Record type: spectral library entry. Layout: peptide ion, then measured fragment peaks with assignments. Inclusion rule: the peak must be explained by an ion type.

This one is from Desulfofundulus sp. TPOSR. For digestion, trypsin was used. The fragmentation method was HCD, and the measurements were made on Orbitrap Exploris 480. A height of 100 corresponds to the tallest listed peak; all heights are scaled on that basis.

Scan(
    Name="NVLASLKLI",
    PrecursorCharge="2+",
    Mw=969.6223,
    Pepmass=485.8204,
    data=[(132.1028, 3, "y1"), (157.1348, 3, "int(LA-CO)"), (185.1313, 3, "int(LA)"), (186.1244, 100, "a2"), (201.1241, 3, "int(SL)"), (214.1197, 40, "b2"), (242.1873, 9, "int(LK)"), (245.1867, 4, "y2"), (254.1518, 6, "int(LAS-H2O)"), (272.1616, 8, "int(LAS)"), (327.2033, 11, "b3"), (329.2180, 4, "int(SLK)"), (373.2809, 11, "y3"), (385.2479, 3, "int(LASL)"), (398.2404, 3, "b4"), (400.2560, 3, "int(ASLK)"), (442.3045, 7, "int(SLKL)"), (573.4004, 9, "y5"), (626.4262, 23, "y6-H2O"), (644.4371, 18, "y6"), (739.5167, 2, "y7-H2O"), (757.5234, 25, "y7"), (839.5450, 2, "b8")]
)
Confidence: almost certain, 99%

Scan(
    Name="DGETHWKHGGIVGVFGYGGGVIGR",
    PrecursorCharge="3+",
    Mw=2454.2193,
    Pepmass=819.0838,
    data=[(102.0556, 8, "immonium E"), (110.0719, 12, "immonium H"), (120.0815, 11, "immonium F"), (136.0761, 16, "immonium Y"), (175.1201, 12, "y1"), (228.1355, 17, "int(GGI)"), (302.0991, 6, "b3"), (491.7596, 6, "y10 2+"), (512.2139, 9, "a5"), (540.2087, 13, "b5"), (553.2435, 18, "b10 2+"), (558.3347, 14, "y6"), (600.7863, 6, "b11-H2O 2+"), (609.7881, 39, "b11 2+"), (615.3597, 47, "y7"), (659.3234, 37, "b12 2+"), (687.8341, 47, "b13 2+"), (726.2872, 11, "b6"), (737.3738, 60, "b14 2+"), (778.4254, 36, "y8"), (810.9055, 20, "b15 2+"), (813.4083, 12, "p-NH3 3+"), (835.4446, 100, "y9"), (839.4116, 11, "b16 2+"), (865.4863, 7, "y18 2+"), (982.5152, 95, "y10"), (1081.5844, 16, "y11"), (1138.6075, 55, "y12"), (1237.6791, 21, "y13")]
)
Confidence: almost certain, 99%

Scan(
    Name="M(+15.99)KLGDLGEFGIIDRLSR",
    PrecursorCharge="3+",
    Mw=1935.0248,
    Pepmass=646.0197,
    data=[(102.0554, 3, "immonium E"), (120.0814, 14, "immonium F"), (175.1198, 6, "y1"), (212.1404, 17, "b2-CH4SO"), (266.1729, 8, "y4 2+"), (276.1369, 20, "b2"), (325.2267, 5, "b3-CH4SO"), (371.2154, 3, "b3-H2O"), (389.2222, 18, "b3"), (531.3364, 5, "y4"), (538.8169, 9, "y9 2+"), (597.0065, 7, "y16 3+"), (603.3395, 3, "y10 2+"), (624.6848, 20, "p-CH4SO 3+"), (629.3431, 3, "y5-NH3"), (631.8489, 12, "y11 2+"), (688.3912, 37, "y12 2+"), (745.9064, 12, "y13 2+"), (774.4173, 94, "y14 2+"), (830.9583, 100, "y15 2+"), (895.0060, 8, "y16 2+"), (912.5266, 7, "y8-NH3")]
)
Confidence: almost certain, 99%